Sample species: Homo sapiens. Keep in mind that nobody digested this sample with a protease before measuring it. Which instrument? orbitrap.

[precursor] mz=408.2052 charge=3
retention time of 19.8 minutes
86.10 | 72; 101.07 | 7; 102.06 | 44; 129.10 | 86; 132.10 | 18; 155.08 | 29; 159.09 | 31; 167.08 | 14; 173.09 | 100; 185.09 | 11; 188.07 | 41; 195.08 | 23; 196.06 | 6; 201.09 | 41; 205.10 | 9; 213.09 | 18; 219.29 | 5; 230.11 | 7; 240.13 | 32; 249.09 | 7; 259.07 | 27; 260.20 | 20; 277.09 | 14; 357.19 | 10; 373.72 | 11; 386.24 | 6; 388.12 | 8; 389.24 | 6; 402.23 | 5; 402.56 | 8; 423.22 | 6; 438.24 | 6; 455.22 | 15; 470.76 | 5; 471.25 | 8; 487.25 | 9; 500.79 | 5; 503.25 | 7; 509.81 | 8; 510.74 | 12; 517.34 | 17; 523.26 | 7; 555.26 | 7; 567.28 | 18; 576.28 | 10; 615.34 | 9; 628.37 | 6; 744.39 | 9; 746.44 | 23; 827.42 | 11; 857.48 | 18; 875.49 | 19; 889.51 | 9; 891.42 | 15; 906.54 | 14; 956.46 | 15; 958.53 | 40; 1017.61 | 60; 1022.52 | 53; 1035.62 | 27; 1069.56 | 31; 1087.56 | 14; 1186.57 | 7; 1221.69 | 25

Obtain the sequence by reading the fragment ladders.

With a charge of 3+, the precursor at m/z 408.2052 amounts to 1221.594 Da as a neutral molecule.

From the C-terminus, the y series, with water plus one proton (19.018) as its origin:
y1 132.10: +113.08 = L/I
y2 260.20: +128.10 = K
y3 389.24: +129.04 = E
y4 517.34: +128.10 = K
y6 746.44: +229.10 = a mass that would fit Q + T
y7 875.49: +129.05 = E
y8 1022.52: +147.03 = M(+15.99)
Beyond the last y ion, up to the whole peptide (MH+): 200.08 = a mass that would fit A + E, or C + P

The steps fix {200.08}M[Oxidation]E{229.10}KEKL, where a mass stands for residues that they leave open. Any L could be I.

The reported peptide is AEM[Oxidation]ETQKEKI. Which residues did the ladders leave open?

200.08 Da is AE, whose residues add up to 200.080.
229.10 Da is TQ, whose residues add up to 229.106.
Calculated mass 1221.591 Da; observed 1221.594 Da.

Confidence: 99%
Interpreted peaks:
mz,ion
86.10,immonium L/I
101.07,immonium Q
102.06,immonium E
132.10,y1
173.09,a2
201.09,b2
260.20,y2
373.72,y6²⁺
386.24,internal-KEK
389.24,y3
438.24,y7²⁺
487.25,internal-ETQK
503.25,y8-NH3²⁺
517.34,y4
567.28,y9-H2O²⁺
576.28,y9²⁺
628.37,y5-NH3
746.44,y6
857.48,y7-H2O
875.49,y7
958.53,y8-CH4SO
1022.52,y8
1087.56,y9-CH4SO